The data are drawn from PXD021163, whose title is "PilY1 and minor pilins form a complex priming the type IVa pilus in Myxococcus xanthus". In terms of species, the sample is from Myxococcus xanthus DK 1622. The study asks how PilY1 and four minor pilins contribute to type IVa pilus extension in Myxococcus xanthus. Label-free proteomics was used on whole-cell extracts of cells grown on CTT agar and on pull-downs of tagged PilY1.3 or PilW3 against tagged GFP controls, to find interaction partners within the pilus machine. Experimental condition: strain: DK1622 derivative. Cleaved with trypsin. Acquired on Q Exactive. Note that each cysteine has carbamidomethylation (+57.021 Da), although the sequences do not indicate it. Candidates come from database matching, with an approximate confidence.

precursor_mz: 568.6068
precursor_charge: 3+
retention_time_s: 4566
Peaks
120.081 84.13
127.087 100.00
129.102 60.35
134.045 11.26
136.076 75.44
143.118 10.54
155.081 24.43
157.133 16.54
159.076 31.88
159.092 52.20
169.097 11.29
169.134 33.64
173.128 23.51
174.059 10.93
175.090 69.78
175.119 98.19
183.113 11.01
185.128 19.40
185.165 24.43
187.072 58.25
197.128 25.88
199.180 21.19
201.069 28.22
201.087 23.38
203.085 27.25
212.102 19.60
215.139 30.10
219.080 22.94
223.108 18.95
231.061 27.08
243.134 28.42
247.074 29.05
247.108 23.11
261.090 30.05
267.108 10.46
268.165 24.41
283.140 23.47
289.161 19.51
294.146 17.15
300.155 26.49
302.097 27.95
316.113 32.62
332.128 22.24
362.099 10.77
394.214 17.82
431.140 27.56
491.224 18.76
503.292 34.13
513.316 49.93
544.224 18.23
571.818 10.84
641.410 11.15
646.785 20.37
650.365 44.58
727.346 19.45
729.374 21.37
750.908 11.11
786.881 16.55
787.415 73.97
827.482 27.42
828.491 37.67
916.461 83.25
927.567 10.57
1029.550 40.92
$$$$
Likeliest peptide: MDDAELIEHFTQVR [almost certain, 99%]
Molecular formula: C73H114N20O25S; Error: +0.1 ppm; Cleavages seen: 10 of 13; Protein: DNA-3-methyladenine glycosylase II (MXAN_1556, Q1DC15); Precursor neutral mass: 1702.799 Da
Interpreted peaks: 120.081 is F immonium, 175.119 is y1, 219.080 is a2, 247.074 is b2, 302.097 is internal DDA, 316.113 is internal DAE, 362.099 is b3, 394.214 is y6(2+), 431.140 is internal DDAE, 503.292 is y4, 571.818 is y9(2+), 650.365 is y5, 729.374 is y12(2+), 786.881 is y13(2+), 787.415 is y6, 916.461 is y7, 1029.550 is y8
Apparently also in the isolation window: AMELMEAVWKPAVAR [z=3] - 203.085 is b2, 332.128 is b3, 513.316 is y5, 641.410 is y6, 827.482 is y7